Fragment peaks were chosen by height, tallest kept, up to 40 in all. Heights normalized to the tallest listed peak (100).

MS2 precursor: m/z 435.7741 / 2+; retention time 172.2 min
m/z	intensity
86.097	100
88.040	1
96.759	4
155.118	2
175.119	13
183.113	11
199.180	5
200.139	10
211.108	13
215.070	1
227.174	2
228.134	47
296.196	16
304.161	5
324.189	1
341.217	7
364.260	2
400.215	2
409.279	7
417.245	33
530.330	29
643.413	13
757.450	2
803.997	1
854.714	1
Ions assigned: {"y1": 175.119, "y2": 304.161, "y3": 417.245, "y4": 530.330, "y5": 643.413, "y6": 757.450, "b2": 228.134, "b3": 341.217, "y3-NH3": 400.215, "b2-NH3": 211.108, "b3-NH3": 324.189, "a2": 200.139, "internal-IL-CO": 199.180, "internal-IL": 227.174, "imm L/I": 86.097}
Candidate peptides:
  LNILLER - 0.99
Mods: none
Calculated mass: 869.5335 Da
Bonds covered: 6 of 6
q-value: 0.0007
Source protein: K Homology domain-containing protein (TRIADDRAFT_64399, B3SCJ7)
Location: 140-146
Observed mass: 869.534 Da

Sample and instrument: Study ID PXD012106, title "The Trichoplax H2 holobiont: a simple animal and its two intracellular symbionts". This sample is of Trichoplax sp. H2 origin. The sample: material: whole animals. Cleavage enzyme: trypsin. Which instrument and fragmentation? Q Exactive and HCD.